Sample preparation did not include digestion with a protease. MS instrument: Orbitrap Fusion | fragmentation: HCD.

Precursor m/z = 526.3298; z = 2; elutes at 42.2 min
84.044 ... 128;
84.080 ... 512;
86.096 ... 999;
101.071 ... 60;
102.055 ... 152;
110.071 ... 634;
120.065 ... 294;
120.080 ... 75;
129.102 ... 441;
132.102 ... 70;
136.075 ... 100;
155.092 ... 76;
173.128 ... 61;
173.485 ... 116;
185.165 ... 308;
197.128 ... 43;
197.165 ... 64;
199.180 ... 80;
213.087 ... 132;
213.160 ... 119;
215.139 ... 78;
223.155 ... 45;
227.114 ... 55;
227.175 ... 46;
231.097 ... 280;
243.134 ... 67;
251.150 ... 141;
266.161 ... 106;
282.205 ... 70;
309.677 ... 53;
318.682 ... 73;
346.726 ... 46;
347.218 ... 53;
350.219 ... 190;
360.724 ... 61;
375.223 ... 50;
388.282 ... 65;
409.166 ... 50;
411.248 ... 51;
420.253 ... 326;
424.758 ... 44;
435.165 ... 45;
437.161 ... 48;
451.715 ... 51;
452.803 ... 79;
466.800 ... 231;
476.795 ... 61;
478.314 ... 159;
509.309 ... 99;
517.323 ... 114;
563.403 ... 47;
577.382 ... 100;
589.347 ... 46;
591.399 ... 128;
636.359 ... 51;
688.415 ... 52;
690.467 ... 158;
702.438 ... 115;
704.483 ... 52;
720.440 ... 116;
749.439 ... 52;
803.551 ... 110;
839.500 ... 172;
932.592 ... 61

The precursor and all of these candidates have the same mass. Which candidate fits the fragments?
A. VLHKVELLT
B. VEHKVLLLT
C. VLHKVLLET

C.

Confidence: 99%
Assignments:
imm E-H2O 84.044
imm K-NH3 84.080
imm L/I 86.096
y1-H2O 102.055
imm H 110.071
y1 120.065
a2 185.165
int LL-CO 199.180
b2 213.160
int LE-CO 215.139
int LH-CO 223.155
int LL 227.175
y2-H2O 231.097
int LE 243.134
int LH 251.150
int HK 266.161
b3 350.219
y7-H2O(2+) 411.248
y7(2+) 420.253
b8(2+) 466.800
y8(2+) 476.795
b4 478.314
precursor-H2O(2+) 517.323
b5 577.382
b6 690.467
y6 702.438
b7 803.551
y7 839.500
b8 932.592